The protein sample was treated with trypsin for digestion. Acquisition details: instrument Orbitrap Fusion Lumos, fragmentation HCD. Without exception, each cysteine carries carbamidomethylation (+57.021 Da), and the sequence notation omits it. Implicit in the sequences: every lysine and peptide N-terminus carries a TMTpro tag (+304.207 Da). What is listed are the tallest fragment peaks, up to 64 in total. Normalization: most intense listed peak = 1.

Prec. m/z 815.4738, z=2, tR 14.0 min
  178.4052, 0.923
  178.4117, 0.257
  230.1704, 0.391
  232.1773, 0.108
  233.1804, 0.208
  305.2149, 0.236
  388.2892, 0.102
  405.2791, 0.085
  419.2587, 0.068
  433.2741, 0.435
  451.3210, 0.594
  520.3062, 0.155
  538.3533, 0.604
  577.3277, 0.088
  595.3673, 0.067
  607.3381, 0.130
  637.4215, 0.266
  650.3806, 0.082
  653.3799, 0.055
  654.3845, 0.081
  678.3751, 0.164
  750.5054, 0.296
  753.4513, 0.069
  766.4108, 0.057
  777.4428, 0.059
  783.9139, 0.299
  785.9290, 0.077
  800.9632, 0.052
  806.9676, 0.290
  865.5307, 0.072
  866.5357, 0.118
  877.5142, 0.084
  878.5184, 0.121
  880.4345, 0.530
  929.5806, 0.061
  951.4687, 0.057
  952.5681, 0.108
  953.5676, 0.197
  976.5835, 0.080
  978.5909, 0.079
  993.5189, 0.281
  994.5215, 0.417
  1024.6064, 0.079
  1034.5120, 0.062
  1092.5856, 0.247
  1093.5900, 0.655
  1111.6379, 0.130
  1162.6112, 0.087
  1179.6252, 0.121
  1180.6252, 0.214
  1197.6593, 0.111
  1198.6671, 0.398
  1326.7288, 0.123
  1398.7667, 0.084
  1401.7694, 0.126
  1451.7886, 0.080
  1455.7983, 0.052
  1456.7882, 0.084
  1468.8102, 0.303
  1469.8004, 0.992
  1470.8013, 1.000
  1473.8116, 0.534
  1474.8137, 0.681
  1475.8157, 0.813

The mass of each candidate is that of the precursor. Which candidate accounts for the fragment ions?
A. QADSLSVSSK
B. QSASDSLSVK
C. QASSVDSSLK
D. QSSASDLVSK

D. Per candidate, the matched b and y ions number 6 for A, 11 for B, 8 for C and 15 for D.

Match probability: 90%
Assigned peaks: tag ion at 305.2149; a1 at 405.2791; b1 at 433.2741; y1 at 451.3210; b2 at 520.3062; y2 at 538.3533; b3 at 607.3381; y3 at 637.4215; a4 at 650.3806; b4 at 678.3751; y4 at 750.5054; y5 at 865.5307; b6 at 880.4345; y6 at 952.5681; b7 at 993.5189; b8 at 1092.5856; b9 at 1179.6252; y9 at 1197.6593